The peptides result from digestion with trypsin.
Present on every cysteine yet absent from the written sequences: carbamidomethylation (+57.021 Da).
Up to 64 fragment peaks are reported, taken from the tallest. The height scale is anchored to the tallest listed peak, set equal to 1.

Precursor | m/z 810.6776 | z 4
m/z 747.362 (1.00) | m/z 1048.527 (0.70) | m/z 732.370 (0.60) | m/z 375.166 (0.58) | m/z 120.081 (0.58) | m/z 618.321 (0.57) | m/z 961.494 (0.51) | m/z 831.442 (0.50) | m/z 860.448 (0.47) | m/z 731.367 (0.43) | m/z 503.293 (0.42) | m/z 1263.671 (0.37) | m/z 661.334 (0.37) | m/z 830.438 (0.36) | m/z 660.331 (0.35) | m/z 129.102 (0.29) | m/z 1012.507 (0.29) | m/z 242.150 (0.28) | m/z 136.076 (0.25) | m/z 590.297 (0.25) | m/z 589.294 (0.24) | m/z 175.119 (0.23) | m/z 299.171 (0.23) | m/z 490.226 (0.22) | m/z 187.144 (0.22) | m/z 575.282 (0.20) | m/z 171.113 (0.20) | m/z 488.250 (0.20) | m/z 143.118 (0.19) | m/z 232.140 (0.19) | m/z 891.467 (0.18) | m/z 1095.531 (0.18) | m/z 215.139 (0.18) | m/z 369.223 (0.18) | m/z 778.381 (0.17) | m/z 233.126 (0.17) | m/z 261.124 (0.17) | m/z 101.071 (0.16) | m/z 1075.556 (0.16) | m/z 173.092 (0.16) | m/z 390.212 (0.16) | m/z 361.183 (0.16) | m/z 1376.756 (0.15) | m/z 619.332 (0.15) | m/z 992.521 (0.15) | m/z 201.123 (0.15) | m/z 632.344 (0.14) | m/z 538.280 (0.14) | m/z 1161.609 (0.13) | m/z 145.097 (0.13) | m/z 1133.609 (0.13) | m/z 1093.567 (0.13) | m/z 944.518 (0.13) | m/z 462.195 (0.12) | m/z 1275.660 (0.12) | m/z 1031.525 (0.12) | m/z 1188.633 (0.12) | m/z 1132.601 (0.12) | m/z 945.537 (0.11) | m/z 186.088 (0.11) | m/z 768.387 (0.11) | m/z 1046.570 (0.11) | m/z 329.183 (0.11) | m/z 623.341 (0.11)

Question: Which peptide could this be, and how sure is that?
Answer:
  VNDLAHQLTTLGIQLSPYNLSTLEDLNTR - 99%

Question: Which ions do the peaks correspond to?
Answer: {"175.119": "y1", "390.212": "y3", "503.293": "y4", "618.321": "y5", "747.362": "y6", "860.448": "y7", "961.494": "y8", "1048.527": "y9", "1161.609": "y10", "1275.660": "y11", "768.387": "y13^2", "778.381": "b7", "891.467": "b8", "992.521": "b9", "1093.567": "b10", "1263.671": "b12", "632.344": "b12^2", "1376.756": "b13", "488.250": "b9-17^2", "1075.556": "b10-18", "538.280": "b10-18^2", "1188.633": "b11-18", "1031.525": "b19-17^2", "143.118": "int LG-28", "171.113": "int LG", "187.144": "int LT-28", "201.123": "int LS", "215.139": "int LT", "233.126": "int PY-28", "242.150": "int QL", "261.124": "int PY", "299.171": "int GIQ", "329.183": "int QLS", "375.166": "int PYN", "462.195": "int SPYN", "575.282": "int PYNLS", "101.071": "Q immonium", "136.076": "Y immonium"}

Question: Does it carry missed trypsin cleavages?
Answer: Count: 0.

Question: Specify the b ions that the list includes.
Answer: b7, b8, b9, b10, b12 and b13.